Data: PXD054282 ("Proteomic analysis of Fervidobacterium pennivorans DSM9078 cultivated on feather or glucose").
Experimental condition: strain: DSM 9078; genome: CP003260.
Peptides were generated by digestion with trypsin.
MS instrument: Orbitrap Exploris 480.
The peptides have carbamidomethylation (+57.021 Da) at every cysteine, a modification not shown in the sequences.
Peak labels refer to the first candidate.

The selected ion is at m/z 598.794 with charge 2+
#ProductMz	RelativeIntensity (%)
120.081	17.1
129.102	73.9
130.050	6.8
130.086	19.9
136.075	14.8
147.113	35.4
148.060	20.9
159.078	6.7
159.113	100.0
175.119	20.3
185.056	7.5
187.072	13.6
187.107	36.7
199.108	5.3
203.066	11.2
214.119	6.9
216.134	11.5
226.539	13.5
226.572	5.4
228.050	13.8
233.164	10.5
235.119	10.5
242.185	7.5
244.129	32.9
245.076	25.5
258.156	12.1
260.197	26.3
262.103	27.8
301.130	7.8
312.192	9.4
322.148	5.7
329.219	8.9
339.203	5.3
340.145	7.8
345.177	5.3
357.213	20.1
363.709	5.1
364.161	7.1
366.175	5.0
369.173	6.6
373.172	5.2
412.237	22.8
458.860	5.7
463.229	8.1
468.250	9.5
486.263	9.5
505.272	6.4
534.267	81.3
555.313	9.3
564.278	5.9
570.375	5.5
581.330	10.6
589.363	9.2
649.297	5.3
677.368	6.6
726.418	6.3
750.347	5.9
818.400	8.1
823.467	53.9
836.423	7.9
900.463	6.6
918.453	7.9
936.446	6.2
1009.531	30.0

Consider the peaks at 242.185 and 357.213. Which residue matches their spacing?
The gap equals 115.028 and corresponds to aspartate (D), which has a residue mass of 115.027.

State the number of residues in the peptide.
Residue count: 10.

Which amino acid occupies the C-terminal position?
The residue is glutamate (E).

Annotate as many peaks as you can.
y1 +E at 148.060 | y2 +N at 262.103 | b2 +LK at 242.185 | b3 +D at 357.213 | b7 at 836.423 | b8²⁺ +V at 468.250 | y1-H2O at 130.050 | y2-NH3 at 245.076 | b3-H2O at 339.203 | b7-H2O at 818.400 | b8-NH3 at 918.453 | a3 at 329.219 | Y immonium at 136.075

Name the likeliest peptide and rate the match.
LKDYNTTVNE 0.99

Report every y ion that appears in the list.
y1 and y2.